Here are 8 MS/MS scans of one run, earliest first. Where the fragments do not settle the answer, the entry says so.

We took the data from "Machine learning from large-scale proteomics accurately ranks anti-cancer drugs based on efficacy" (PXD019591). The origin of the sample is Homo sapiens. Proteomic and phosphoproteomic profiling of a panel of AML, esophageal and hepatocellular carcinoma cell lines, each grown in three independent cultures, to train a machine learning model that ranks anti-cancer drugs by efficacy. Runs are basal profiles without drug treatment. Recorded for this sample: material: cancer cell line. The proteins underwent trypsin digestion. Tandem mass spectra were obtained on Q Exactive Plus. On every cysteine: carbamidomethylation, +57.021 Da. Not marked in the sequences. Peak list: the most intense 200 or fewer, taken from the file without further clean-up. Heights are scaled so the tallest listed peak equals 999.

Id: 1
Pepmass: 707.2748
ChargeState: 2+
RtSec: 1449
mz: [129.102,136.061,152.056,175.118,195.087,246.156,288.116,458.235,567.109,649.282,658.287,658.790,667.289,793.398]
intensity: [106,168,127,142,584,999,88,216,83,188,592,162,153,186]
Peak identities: 175.118 -> y1 +R, 246.156 -> y2 +A, 458.235 -> y4 +PD, 195.087 -> b2 +HG, 658.287 -> p-H3PO4^2+, 658.790 -> p-H3PO4^2+ iso1
Best match: HGSGS[Phospho]YGTEPDAR
Conf.: 0.35
Lower-ranked matches: HGS[Phospho]GSYGTEPDAR (0.30); HGSGSY[Phospho]GTEPDAR (0.15); HGSGSYGT[Phospho]EPDAR (0.10)

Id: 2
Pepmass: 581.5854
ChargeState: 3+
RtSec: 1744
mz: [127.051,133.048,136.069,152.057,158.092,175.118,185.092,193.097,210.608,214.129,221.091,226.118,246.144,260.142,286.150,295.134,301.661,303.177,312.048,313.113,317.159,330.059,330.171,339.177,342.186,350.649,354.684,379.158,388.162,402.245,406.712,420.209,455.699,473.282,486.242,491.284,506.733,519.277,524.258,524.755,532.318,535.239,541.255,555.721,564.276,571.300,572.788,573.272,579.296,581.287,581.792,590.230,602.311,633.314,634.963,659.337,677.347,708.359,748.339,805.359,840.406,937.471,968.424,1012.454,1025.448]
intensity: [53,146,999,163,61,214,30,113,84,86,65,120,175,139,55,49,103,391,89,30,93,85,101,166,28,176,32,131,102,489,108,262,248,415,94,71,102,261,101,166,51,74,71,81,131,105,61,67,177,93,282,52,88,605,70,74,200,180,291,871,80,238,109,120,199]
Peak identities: 175.118 -> y1 +R, 303.177 -> y3 +GA, 402.245 -> y4 +V, 473.282 -> y5 +A, 633.314 -> y6 +C, 317.159 -> y6^2+, 748.339 -> y7 +D, 805.359 -> y8 +G, 968.424 -> y9 +Y, 1025.448 -> y10 +G, 214.129 -> b2 +GR, 388.162 -> b7^2+, 555.721 -> b10^2+ +YGD, 158.092 -> y1-NH3, 286.150 -> y3-NH3, 420.209 -> b4-H3PO4, 210.608 -> b4-H3PO4^2+, 519.277 -> b5-H3PO4, 260.142 -> b5-H3PO4^2+, 350.649 -> b6-H2O^2+, 677.347 -> b7-H3PO4, 339.177 -> b7-H3PO4^2+, 379.158 -> b7-H2O^2+, 840.406 -> b8-H3PO4, 1012.454 -> b10-H3PO4, 506.733 -> b10-H3PO4^2+, 193.097 -> internal GY-CO, 221.091 -> internal GY
Best match: GRHS[Phospho]VTGYGDCAVGAR
Conf.: 0.99
Lower-ranked matches: nothing close

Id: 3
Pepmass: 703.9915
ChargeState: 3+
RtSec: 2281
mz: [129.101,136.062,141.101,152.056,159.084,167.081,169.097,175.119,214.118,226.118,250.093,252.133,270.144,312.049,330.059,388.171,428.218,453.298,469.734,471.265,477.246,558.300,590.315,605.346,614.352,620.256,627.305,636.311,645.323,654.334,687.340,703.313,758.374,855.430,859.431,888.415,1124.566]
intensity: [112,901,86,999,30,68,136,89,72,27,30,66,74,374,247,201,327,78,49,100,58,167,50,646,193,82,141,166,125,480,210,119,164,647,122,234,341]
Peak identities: 175.119 -> y1 +R, 471.265 -> y4 +PAQ, 558.300 -> y5 +S, 687.340 -> y6 +E, 758.374 -> y7 +A, 855.430 -> y8 +P, 428.218 -> y8^2+, 1124.566 -> y11 +PAT, 469.734 -> y9-H2O^2+, 388.171 -> b8-H3PO4^2+, 888.415 -> b9-H3PO4, 252.133 -> internal PAT-H2O, 270.144 -> internal PAT, 477.246 -> internal PEHL
Best match: ASPSS[Phospho]PEHLPATPAESPAQR
Conf.: 0.40
Lower-ranked matches: AS[Phospho]PSSPEHLPATPAESPAQR (0.35); ASPS[Phospho]SPEHLPATPAESPAQR (0.15)

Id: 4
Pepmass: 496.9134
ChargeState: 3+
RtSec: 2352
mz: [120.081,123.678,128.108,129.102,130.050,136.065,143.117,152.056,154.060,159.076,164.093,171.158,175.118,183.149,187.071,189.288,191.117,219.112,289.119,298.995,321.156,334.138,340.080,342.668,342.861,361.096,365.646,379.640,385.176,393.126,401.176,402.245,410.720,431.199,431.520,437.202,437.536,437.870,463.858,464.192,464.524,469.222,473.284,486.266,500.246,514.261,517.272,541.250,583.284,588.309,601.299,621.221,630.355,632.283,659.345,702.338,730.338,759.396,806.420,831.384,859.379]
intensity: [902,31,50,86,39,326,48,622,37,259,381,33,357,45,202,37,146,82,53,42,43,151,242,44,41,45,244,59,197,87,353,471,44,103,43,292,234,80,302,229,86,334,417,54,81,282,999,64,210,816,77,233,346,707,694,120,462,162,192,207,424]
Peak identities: 175.118 -> y1 +R, 402.245 -> y3 +NL, 517.272 -> y4 +N[Deamidated], 630.355 -> y5 +I, 759.396 -> y6 +E, 401.176 -> b3 +RDE, 514.261 -> b4 +L, 601.299 -> b5 +S, 730.338 -> b6 +E, 859.379 -> b7 +E, 500.246 -> y4-NH3, 583.284 -> b5-H2O, 486.266 -> a4, 702.338 -> a6, 831.384 -> a7
Best match: RDELSEEIN[Deamidated]NLR
Conf.: 0.98
Lower-ranked matches: nothing close

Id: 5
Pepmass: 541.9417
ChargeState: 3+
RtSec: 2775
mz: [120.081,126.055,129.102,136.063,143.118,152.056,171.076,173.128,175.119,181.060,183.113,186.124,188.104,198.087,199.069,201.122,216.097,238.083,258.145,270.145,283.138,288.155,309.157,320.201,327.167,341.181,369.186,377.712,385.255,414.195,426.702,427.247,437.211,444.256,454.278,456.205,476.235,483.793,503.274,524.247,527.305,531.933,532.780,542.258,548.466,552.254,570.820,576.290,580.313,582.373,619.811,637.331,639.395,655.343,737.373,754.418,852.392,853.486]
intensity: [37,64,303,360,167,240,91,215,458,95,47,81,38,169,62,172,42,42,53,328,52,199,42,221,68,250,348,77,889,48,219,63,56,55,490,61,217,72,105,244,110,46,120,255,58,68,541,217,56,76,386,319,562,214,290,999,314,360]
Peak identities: -
Best match: not identified

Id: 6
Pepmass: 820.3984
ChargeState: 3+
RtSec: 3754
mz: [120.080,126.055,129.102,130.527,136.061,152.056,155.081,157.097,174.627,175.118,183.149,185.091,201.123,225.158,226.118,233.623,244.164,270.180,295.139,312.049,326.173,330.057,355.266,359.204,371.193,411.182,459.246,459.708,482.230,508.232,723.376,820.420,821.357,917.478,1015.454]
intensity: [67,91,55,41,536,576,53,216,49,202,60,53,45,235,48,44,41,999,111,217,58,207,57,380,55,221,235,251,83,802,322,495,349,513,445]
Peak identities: 175.118 -> y1 +R, 359.204 -> y3 +PS, 411.182 -> y7^2+, 459.708 -> y8^2+ +P, 1015.454 -> y9 +P, 508.232 -> y9^2+, 157.097 -> b2 +GV, 270.180 -> b3 +L, 723.376 -> y7-H3PO4, 917.478 -> y9-H3PO4, 459.246 -> y9-H3PO4^2+, 129.102 -> a2, 155.081 -> internal PG, 185.091 -> internal SP, 226.118 -> internal PGA, 120.080 -> F immonium
Best match: GVLLPGAGGAAGFGMTSPPPPTS[Phospho]PSR
Conf.: 0.80
Lower-ranked matches: GVLLPGAGGAAGFGMTSPPPPT[Phospho]SPSR (0.05)

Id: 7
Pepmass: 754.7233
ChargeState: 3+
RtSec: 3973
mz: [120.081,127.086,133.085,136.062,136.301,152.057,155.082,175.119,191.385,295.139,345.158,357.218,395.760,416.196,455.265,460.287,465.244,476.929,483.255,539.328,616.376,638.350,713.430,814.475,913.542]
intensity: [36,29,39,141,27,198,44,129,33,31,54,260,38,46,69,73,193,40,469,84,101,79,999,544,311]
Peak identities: 175.119 -> y1 +R, 460.287 -> y4 +ATI, 616.376 -> y6 +GV, 713.430 -> y7 +P, 357.218 -> y7^2+, 814.475 -> y8 +T, 913.542 -> y9 +V, 483.255 -> b6-H3PO4, 127.086 -> internal GP-CO, 155.082 -> internal GP
Best match: AS[Phospho]TAGLPTTLGPAMVTPGVATIR
Conf.: 0.55
Lower-ranked matches: AST[Phospho]AGLPTTLGPAMVTPGVATIR (0.25)

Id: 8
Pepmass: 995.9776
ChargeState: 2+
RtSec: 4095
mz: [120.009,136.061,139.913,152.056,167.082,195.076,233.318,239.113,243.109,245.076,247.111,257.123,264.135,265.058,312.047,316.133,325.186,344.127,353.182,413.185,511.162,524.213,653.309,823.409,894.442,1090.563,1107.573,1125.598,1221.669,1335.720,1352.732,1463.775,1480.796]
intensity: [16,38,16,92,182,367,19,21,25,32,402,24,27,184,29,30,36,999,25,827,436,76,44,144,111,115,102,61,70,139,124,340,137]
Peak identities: 247.111 -> y2 +PM, 511.162 -> y4 +PS[Phospho], 257.123 -> b3 +QGA, 1125.598 -> b11, 1352.732 -> b13 +LN, 1480.796 -> b14 +Q, 316.133 -> y3-H3PO4, 413.185 -> y4-H3PO4, 239.113 -> b3-H2O, 353.182 -> b4-NH3, 653.309 -> b6-NH3, 823.409 -> b8-NH3, 894.442 -> b9-NH3, 1221.669 -> b12-NH3, 1335.720 -> b13-NH3, 1463.775 -> b14-NH3, 243.109 -> internal NQ, 265.058 -> internal PS[Phospho]
Best match: QGAIYHGLATLLNQPS[Phospho]PM
Conf.: 0.90
Lower-ranked matches: nothing close